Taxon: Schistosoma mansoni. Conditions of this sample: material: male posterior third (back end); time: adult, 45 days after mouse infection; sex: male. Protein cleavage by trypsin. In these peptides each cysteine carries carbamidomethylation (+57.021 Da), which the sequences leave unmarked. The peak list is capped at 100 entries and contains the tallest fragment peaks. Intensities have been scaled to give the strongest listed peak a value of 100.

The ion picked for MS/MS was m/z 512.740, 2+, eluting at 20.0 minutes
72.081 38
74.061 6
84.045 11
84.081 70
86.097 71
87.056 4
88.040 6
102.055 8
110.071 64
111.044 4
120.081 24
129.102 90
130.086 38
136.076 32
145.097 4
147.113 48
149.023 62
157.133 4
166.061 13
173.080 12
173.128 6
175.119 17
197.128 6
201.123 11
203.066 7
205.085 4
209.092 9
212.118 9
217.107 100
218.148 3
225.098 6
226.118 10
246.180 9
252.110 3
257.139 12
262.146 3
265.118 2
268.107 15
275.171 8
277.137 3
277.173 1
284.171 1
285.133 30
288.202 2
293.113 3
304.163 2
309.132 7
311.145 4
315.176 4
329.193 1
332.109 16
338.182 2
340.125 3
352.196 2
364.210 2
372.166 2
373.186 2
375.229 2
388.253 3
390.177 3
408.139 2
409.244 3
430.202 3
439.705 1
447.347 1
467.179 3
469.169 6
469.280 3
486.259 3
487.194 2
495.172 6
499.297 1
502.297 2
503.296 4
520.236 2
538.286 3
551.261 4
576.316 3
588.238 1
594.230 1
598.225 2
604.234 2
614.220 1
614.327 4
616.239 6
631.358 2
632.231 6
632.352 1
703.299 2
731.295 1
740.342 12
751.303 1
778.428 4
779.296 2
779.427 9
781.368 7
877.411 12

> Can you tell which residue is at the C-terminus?
K = lysine.

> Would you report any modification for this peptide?
Modifications to report: none.

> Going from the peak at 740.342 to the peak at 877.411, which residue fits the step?
Gap of 137.069 observed, consistent with residue mass 137.059 for histidine (H).

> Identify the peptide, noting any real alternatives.
FHSDEYVK
Confidence: 99%

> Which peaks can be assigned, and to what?
- immonium V, 72.081
- immonium E-H2O, 84.045
- immonium K-NH3, 84.081
- immonium D, 88.040
- immonium E, 102.055
- immonium H, 110.071
- immonium F, 120.081
- y1-H2O, 129.102
- y1-NH3, 130.086
- immonium Y, 136.076
- y1, 147.113
- y2, 246.180
- a2, 257.139
- b2, 285.133
- int SDE, 332.109
- int HSD, 340.125
- b3, 372.166
- int DEY, 408.139
- y3, 409.244
- y7-H2O 2+, 430.202
- int HSDE, 469.169
- b4, 487.194
- int SDEY, 495.172
- y4, 538.286
- a5, 588.238
- b5-H2O, 598.225
- b5, 616.239
- y6, 740.342
- a6, 751.303
- b6, 779.296
- y7, 877.411